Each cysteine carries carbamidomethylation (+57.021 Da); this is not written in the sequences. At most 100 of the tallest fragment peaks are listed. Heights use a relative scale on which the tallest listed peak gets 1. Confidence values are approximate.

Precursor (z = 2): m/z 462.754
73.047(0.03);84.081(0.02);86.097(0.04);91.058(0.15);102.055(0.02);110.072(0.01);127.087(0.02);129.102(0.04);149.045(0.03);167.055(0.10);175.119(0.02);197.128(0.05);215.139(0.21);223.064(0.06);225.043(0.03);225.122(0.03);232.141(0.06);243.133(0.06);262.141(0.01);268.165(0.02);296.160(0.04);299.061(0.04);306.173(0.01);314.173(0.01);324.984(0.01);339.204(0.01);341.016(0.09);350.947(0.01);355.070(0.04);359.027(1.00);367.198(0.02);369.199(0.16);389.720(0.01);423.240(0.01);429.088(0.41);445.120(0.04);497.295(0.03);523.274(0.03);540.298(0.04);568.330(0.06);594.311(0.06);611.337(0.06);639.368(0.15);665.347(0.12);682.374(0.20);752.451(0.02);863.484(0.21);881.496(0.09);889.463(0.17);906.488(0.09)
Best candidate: ELAAK[+43.0058]HGR
Chance of being right: 0.90
Elemental formula: C38H65N15O12; Monoisotopic mass: 923.4937 Da; Backbone bonds with an ion: 6 of 7; Organism: Pseudomonas aeruginosa; Measured neutral mass: 923.493 Da; Residues whose order the peaks leave open: E1-L2
Peak labels: a2+ = 215.139; y6+ = 682.374; y3+ = 369.199; y6-NH3+ = 665.347; y2+ = 232.141; y5+ = 611.337; y5-NH3+ = 594.311; b2+ = 243.133; y4+ = 540.298; immonium L/I = 86.097; b3-H2O+ = 296.160; b2-H2O+ = 225.122; y4-NH3+ = 523.274; y1+ = 175.119; a1+ = 102.055; b4-H2O+ = 367.198; b3+ = 314.173; y5++ = 306.173; y7-NH3++ = 389.720; y4-NH3++ = 262.141; immonium H = 110.072

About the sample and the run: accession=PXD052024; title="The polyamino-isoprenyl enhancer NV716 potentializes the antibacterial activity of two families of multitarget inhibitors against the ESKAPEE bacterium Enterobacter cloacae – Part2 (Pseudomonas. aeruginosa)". organism=Pseudomonas aeruginosa BWHPSA046. Enzyme used for proteolysis: trypsin. The measurements were made on Q Exactive Plus. Peaks come from MaxQuant's processed lists, in which most multiply charged fragments are given as 1+.